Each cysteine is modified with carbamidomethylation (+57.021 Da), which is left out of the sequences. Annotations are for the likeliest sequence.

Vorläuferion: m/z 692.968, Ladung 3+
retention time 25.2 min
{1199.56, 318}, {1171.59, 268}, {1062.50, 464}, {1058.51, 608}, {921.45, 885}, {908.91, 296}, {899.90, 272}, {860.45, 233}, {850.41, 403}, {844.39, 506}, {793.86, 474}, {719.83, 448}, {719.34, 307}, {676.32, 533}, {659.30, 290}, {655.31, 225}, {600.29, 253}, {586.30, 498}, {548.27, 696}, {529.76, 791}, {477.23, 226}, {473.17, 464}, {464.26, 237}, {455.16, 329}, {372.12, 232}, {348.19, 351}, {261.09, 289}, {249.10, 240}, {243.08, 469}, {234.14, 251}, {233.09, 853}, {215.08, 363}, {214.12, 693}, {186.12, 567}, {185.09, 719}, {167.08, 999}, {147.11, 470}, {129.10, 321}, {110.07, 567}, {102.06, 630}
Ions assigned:
147.11  y1 +K
234.14  y2 +S
348.19  y3 +N
477.23  y4 +E
548.27  y5 +A
676.32  y6 +Q
860.45  y8 +AL
1062.50  y10 +SD
1199.56  y11 +H
600.29  y11(2+)
793.86  y14(2+) +MQQ
844.39  y15(2+) +T
908.91  y16(2+) +E
261.09  b2 +EM
129.10  y1-H2O
659.30  y6-NH3
655.31  y12-H2O(2+)
719.34  y13-H2O(2+)
719.83  y13-NH3(2+)
899.90  y16-H2O(2+)
243.08  b2-H2O
372.12  b3-H2O
473.17  b4-H2O
102.06  a1
233.09  a2
110.07  imm. H
Leading candidate: EMETMQQHSDALQAENSK
Match probability: 0.99
PTMs: none
Calculated monoisotopic mass: 2075.8888 Da
Matched intensity: 58%
Bonds covered: 12 of 17
Observed mass: 2075.882 Da
Residues the ladder does not order: E1-M2, M5-Q7, S9-D10, A11-L12
Probably co-isolated: NVLHASDSLETAK (2+), giving b2 214.12, b4 464.26, y8 850.41, y9 921.45, y10 1058.51, y11 1171.59

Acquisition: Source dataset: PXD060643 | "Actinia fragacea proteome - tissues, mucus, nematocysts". Species of origin: Actinia fragacea. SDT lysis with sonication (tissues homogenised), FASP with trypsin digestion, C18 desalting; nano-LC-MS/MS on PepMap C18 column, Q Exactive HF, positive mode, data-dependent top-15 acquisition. Proteins were cut into peptides with trypsin. The instrument in this experiment was Q Exactive HF.